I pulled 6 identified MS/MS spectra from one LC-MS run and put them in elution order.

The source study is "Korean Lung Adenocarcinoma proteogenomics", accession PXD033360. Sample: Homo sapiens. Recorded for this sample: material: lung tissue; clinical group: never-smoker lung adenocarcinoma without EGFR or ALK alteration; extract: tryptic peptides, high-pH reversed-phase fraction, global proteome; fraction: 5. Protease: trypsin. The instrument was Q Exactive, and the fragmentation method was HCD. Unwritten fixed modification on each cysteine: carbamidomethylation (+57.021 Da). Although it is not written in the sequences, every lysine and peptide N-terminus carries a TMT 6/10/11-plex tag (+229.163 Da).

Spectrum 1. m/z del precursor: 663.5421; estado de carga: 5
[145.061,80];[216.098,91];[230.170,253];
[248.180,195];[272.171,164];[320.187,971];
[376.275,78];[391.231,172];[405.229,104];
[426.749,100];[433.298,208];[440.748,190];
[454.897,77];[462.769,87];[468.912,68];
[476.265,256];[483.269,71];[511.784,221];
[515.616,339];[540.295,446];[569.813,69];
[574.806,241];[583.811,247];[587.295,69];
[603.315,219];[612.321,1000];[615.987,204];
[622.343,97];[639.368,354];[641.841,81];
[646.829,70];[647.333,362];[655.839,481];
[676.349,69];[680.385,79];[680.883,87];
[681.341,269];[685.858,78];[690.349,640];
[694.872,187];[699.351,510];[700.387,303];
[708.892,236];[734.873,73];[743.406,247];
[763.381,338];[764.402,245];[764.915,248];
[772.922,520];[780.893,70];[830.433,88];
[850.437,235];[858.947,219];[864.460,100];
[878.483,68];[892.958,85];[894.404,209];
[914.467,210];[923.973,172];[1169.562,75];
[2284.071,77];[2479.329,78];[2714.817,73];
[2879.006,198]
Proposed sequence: RFFEAAAGSGSSAGAGDGAGPQRLPEPGGRPR selected as M+1 (near certain, 99%)
Elemental formula: C138[13C]4H223N46[15N]O45
Share of listed intensity explained: 71%
Cleavages seen: 18 of 31
Taxon: Homo sapiens
Interpreted peaks:
[145.061,80] [int(GS)];[216.098,91] [int(AGS)];[230.170,253] [tag ion];
[248.180,195] [?];[272.171,164] [y2];[320.187,971] [y6^2+];
[376.275,78] [?];[391.231,172] [?];[405.229,104] [b4^2+];
[426.749,100] [?];[433.298,208] [?];[440.748,190] [b5^2+];
[454.897,77] [?];[462.769,87] [?];[468.912,68] [?];
[476.265,256] [b6^2+];[483.269,71] [?];[511.784,221] [b7^2+];
[515.616,339] [y15^3+];[540.295,446] [b8^2+];[569.813,69] [?];
[574.806,241] [b9-18^2+];[583.811,247] [b9^2+];[587.295,69] [?];
[603.315,219] [b10-18^2+];[612.321,1000] [b10^2+];[615.987,204] [?];
[622.343,97] [y6-17];[639.368,354] [y6];[641.841,81] [?];
[646.829,70] [b11-18^2+];[647.333,362] [b11-18^2+ M+1];[655.839,481] [b11^2+];
[676.349,69] [?];[680.385,79] [y12^2+];[680.883,87] [y12^2+ M+1];
[681.341,269] [?];[685.858,78] [?];[690.349,640] [b12-18^2+];
[694.872,187] [?];[699.351,510] [b12^2+];[700.387,303] [y13-17^2+];
[708.892,236] [y13^2+];[734.873,73] [b13^2+];[743.406,247] [?];
[763.381,338] [b14^2+];[764.402,245] [?];[764.915,248] [?];
[772.922,520] [y15^2+];[780.893,70] [?];[830.433,88] [y16^2+];
[850.437,235] [y17-17^2+];[858.947,219] [y17^2+];[864.460,100] [?];
[878.483,68] [?];[892.958,85] [?];[894.404,209] [?];
[914.467,210] [y19-17^2+];[923.973,172] [?];[1169.562,75] [?];
[2284.071,77] [?];[2479.329,78] [?];[2714.817,73] [?];
[2879.006,198] [?]

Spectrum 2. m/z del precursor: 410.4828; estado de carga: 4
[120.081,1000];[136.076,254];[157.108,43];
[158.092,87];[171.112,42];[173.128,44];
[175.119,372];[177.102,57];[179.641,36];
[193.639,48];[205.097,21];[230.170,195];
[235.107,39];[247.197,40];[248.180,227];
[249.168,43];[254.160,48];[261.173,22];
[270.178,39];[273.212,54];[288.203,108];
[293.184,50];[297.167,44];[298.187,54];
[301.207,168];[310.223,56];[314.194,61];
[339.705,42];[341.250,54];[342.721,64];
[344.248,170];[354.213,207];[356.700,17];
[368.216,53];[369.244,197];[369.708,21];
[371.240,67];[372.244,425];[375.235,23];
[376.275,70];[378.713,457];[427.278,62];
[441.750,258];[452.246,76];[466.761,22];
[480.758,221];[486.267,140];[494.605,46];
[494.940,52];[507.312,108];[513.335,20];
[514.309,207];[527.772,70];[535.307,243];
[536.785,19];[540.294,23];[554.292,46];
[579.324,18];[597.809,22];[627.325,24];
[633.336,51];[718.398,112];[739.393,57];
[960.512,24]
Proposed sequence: RPTGDFGFSLRR selected as M+1 (near certain, 99%)
Elemental formula: C70[13C]4H117N22[15N]O19
Share of listed intensity explained: 52%
Cleavages seen: 8 of 11
Taxon: Homo sapiens
Interpreted peaks:
[120.081,1000] [imm. F];[136.076,254] [?];[157.108,43] [y1-18];
[158.092,87] [y1-17];[171.112,42] [?];[173.128,44] [?];
[175.119,372] [y1];[177.102,57] [int(FG-28)];[179.641,36] [?];
[193.639,48] [b1^2+];[205.097,21] [int(FG)];[230.170,195] [tag ion];
[235.107,39] [int(FS)];[247.197,40] [?];[248.180,227] [?];
[249.168,43] [?];[254.160,48] [?];[261.173,22] [?];
[270.178,39] [?];[273.212,54] [?];[288.203,108] [?];
[293.184,50] [?];[297.167,44] [?];[298.187,54] [?];
[301.207,168] [?];[310.223,56] [?];[314.194,61] [y2-17];
[339.705,42] [y5^2+];[341.250,54] [?];[342.721,64] [?];
[344.248,170] [?];[354.213,207] [?];[356.700,17] [?];
[368.216,53] [y6^2+];[369.244,197] [?];[369.708,21] [b5-18^2+];
[371.240,67] [?];[372.244,425] [?];[375.235,23] [?];
[376.275,70] [?];[378.713,457] [b5^2+];[427.278,62] [y3-17];
[441.750,258] [y7^2+];[452.246,76] [b6^2+];[466.761,22] [?];
[480.758,221] [b7^2+];[486.267,140] [?];[494.605,46] [?];
[494.940,52] [?];[507.312,108] [?];[513.335,20] [?];
[514.309,207] [y4-17];[527.772,70] [y9^2+];[535.307,243] [?];
[536.785,19] [?];[540.294,23] [?];[554.292,46] [b8^2+];
[579.324,18] [?];[597.809,22] [b9^2+];[627.325,24] [?];
[633.336,51] [?];[718.398,112] [y6-17];[739.393,57] [b5-17];
[960.512,24] [b7]

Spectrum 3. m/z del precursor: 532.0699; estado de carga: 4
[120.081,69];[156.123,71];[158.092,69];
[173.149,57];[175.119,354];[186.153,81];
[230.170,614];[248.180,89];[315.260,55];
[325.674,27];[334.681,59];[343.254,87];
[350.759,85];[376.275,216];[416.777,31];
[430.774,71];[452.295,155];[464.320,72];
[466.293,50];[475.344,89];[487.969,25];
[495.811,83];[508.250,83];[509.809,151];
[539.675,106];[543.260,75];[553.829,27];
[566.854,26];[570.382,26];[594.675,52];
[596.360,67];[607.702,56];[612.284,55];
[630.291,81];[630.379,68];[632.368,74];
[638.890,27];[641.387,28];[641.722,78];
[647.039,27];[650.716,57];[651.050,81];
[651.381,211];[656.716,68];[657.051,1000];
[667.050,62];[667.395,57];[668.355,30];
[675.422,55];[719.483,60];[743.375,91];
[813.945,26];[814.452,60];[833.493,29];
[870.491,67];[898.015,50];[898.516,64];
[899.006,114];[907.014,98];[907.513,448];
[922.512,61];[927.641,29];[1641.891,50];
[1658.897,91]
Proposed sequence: LKCASLQKFGER selected as M+1 (near certain, 99%)
Elemental formula: C86[13C]12H165N22[15N]3O24S
Share of listed intensity explained: 32%
Cleavages seen: 9 of 11
Taxon: Homo sapiens
Interpreted peaks:
[120.081,69] [imm. F];[156.123,71] [?];[158.092,69] [y1-17];
[173.149,57] [?];[175.119,354] [y1];[186.153,81] [?];
[230.170,614] [tag ion];[248.180,89] [?];[315.260,55] [a1];
[325.674,27] [?];[334.681,59] [?];[343.254,87] [b1];
[350.759,85] [b2^2+];[376.275,216] [?];[416.777,31] [?];
[430.774,71] [b3^2+];[452.295,155] [?];[464.320,72] [?];
[466.293,50] [b4^2+];[475.344,89] [?];[487.969,25] [?];
[495.811,83] [?];[508.250,83] [y4];[509.809,151] [b5^2+];
[539.675,106] [b8^3+];[543.260,75] [?];[553.829,27] [y7^2+];
[566.854,26] [?];[570.382,26] [?];[594.675,52] [y11^3+];
[596.360,67] [?];[607.702,56] [b10^3+];[612.284,55] [?];
[630.291,81] [?];[630.379,68] [b7^2+];[632.368,74] [?];
[638.890,27] [?];[641.387,28] [?];[641.722,78] [?];
[647.039,27] [?];[650.716,57] [b11^3+];[651.050,81] [b11^3+ M+1];
[651.381,211] [?];[656.716,68] [?];[657.051,1000] [?];
[667.050,62] [?];[667.395,57] [?];[668.355,30] [?];
[675.422,55] [?];[719.483,60] [?];[743.375,91] [?];
[813.945,26] [?];[814.452,60] [?];[833.493,29] [?];
[870.491,67] [?];[898.015,50] [?];[898.516,64] [?];
[899.006,114] [?];[907.014,98] [?];[907.513,448] [?];
[922.512,61] [?];[927.641,29] [?];[1641.891,50] [?];
[1658.897,91] [?]

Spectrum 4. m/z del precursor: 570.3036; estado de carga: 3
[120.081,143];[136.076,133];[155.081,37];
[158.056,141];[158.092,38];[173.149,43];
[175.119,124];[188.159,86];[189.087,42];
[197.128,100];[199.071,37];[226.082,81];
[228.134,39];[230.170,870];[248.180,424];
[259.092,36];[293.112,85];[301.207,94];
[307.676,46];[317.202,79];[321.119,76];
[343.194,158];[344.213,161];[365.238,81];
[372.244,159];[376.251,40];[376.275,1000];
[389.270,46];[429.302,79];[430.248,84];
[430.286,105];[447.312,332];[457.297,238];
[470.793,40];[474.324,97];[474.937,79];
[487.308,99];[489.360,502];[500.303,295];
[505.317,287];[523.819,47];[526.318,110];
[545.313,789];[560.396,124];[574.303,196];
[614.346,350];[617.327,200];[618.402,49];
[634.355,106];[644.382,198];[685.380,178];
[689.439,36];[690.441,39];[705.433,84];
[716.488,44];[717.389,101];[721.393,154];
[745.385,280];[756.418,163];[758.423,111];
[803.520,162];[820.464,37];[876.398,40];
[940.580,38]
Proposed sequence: NLCQLESEEK selected as M+1 (near certain, 99%)
Elemental formula: C66[13C]8H124N16[15N]2O25S
Share of listed intensity explained: 35%
Cleavages seen: 8 of 9
Taxon: Homo sapiens
Interpreted peaks:
[120.081,143] [?];[136.076,133] [?];[155.081,37] [?];
[158.056,141] [?];[158.092,38] [?];[173.149,43] [?];
[175.119,124] [?];[188.159,86] [?];[189.087,42] [?];
[197.128,100] [?];[199.071,37] [?];[226.082,81] [?];
[228.134,39] [?];[230.170,870] [tag ion];[248.180,424] [?];
[259.092,36] [?];[293.112,85] [?];[301.207,94] [?];
[307.676,46] [?];[317.202,79] [?];[321.119,76] [?];
[343.194,158] [?];[344.213,161] [b1];[365.238,81] [?];
[372.244,159] [?];[376.251,40] [?];[376.275,1000] [y1];
[389.270,46] [?];[429.302,79] [a2];[430.248,84] [?];
[430.286,105] [?];[447.312,332] [?];[457.297,238] [b2];
[470.793,40] [?];[474.324,97] [?];[474.937,79] [?];
[487.308,99] [y2-18];[489.360,502] [?];[500.303,295] [?];
[505.317,287] [y2];[523.819,47] [?];[526.318,110] [?];
[545.313,789] [?];[560.396,124] [?];[574.303,196] [?];
[614.346,350] [?];[617.327,200] [b3];[618.402,49] [?];
[634.355,106] [y3];[644.382,198] [?];[685.380,178] [?];
[689.439,36] [?];[690.441,39] [?];[705.433,84] [?];
[716.488,44] [?];[717.389,101] [a4];[721.393,154] [y4];
[745.385,280] [b4];[756.418,163] [?];[758.423,111] [?];
[803.520,162] [?];[820.464,37] [?];[876.398,40] [?];
[940.580,38] [?]

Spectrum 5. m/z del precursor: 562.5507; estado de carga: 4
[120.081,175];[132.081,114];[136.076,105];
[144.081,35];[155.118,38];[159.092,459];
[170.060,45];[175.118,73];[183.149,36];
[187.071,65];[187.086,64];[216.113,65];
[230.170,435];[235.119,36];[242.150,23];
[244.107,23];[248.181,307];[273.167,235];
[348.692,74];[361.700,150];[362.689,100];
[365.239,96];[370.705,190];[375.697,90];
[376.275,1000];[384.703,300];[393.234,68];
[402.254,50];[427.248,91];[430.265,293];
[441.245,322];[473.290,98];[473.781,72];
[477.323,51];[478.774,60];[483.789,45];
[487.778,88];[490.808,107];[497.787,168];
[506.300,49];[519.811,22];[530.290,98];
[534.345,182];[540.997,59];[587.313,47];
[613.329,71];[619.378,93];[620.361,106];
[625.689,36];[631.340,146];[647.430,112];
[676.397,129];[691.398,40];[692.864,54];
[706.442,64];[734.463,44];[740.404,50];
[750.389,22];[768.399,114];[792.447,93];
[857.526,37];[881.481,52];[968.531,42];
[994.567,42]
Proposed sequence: YHTHLLQFDGEGGWK selected as M+1 (near certain, 99%)
Elemental formula: C99[13C]8H154N24[15N]2O27
Share of listed intensity explained: 59%
Cleavages seen: 10 of 14
Taxon: Homo sapiens
Interpreted peaks:
[120.081,175] [imm. F];[132.081,114] [?];[136.076,105] [imm. Y];
[144.081,35] [?];[155.118,38] [?];[159.092,459] [imm. W];
[170.060,45] [?];[175.118,73] [?];[183.149,36] [?];
[187.071,65] [int(GE)];[187.086,64] [?];[216.113,65] [int(GW-28)];
[230.170,435] [tag ion];[235.119,36] [?];[242.150,23] [int(LQ)];
[244.107,23] [int(GW)];[248.181,307] [?];[273.167,235] [y2-17^2+];
[348.692,74] [?];[361.700,150] [?];[362.689,100] [?];
[365.239,96] [a1];[370.705,190] [?];[375.697,90] [b4-18^2+];
[376.275,1000] [y1];[384.703,300] [b4^2+];[393.234,68] [b1];
[402.254,50] [?];[427.248,91] [?];[430.265,293] [?];
[441.245,322] [b5^2+];[473.290,98] [?];[473.781,72] [?];
[477.323,51] [?];[478.774,60] [?];[483.789,45] [?];
[487.778,88] [?];[490.808,107] [?];[497.787,168] [b6^2+];
[506.300,49] [?];[519.811,22] [?];[530.290,98] [b2];
[534.345,182] [?];[540.997,59] [?];[587.313,47] [?];
[613.329,71] [b3-18];[619.378,93] [y3];[620.361,106] [?];
[625.689,36] [?];[631.340,146] [b3];[647.430,112] [?];
[676.397,129] [y4];[691.398,40] [?];[692.864,54] [b9^2+];
[706.442,64] [?];[734.463,44] [?];[740.404,50] [a4];
[750.389,22] [b4-18];[768.399,114] [b4];[792.447,93] [?];
[857.526,37] [?];[881.481,52] [b5];[968.531,42] [?];
[994.567,42] [b6]

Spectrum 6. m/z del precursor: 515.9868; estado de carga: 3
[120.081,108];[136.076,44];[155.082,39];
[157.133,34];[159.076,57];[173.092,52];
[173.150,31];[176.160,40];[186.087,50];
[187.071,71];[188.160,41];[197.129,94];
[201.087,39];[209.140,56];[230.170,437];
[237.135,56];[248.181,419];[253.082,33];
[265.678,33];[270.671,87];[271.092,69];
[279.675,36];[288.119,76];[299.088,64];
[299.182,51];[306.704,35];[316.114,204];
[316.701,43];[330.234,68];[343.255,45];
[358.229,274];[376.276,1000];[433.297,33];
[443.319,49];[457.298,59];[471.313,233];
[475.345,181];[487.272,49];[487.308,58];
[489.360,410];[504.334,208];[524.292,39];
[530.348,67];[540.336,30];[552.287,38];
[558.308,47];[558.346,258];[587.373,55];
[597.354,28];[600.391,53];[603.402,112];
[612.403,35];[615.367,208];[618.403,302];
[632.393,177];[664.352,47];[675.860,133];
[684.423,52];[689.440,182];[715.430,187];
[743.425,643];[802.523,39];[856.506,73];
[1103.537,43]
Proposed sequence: QLSGQLAELK selected as M+1 (near certain, 99%)
Elemental formula: C63[13C]8H123N15[15N]2O20
Share of listed intensity explained: 60%
Cleavages seen: 9 of 9
Taxon: Homo sapiens
Interpreted peaks:
[120.081,108] [?];[136.076,44] [?];[155.082,39] [?];
[157.133,34] [?];[159.076,57] [?];[173.092,52] [int(AE-28)];
[173.150,31] [?];[176.160,40] [?];[186.087,50] [int(GQ)];
[187.071,71] [?];[188.160,41] [?];[197.129,94] [?];
[201.087,39] [int(AE)];[209.140,56] [?];[230.170,437] [tag ion];
[237.135,56] [?];[248.181,419] [?];[253.082,33] [?];
[265.678,33] [?];[270.671,87] [?];[271.092,69] [?];
[279.675,36] [?];[288.119,76] [?];[299.088,64] [?];
[299.182,51] [?];[306.704,35] [?];[316.114,204] [?];
[316.701,43] [?];[330.234,68] [a1];[343.255,45] [?];
[358.229,274] [b1];[376.276,1000] [y1];[433.297,33] [?];
[443.319,49] [a2];[457.298,59] [?];[471.313,233] [b2];
[475.345,181] [?];[487.272,49] [?];[487.308,58] [?];
[489.360,410] [y2];[504.334,208] [?];[524.292,39] [?];
[530.348,67] [a3];[540.336,30] [b3-18];[552.287,38] [?];
[558.308,47] [?];[558.346,258] [b3];[587.373,55] [a4];
[597.354,28] [b4-18];[600.391,53] [y3-18];[603.402,112] [?];
[612.403,35] [?];[615.367,208] [b4];[618.403,302] [y3];
[632.393,177] [?];[664.352,47] [?];[675.860,133] [?];
[684.423,52] [?];[689.440,182] [y4];[715.430,187] [a5];
[743.425,643] [b5];[802.523,39] [y5];[856.506,73] [b6];
[1103.537,43] [?]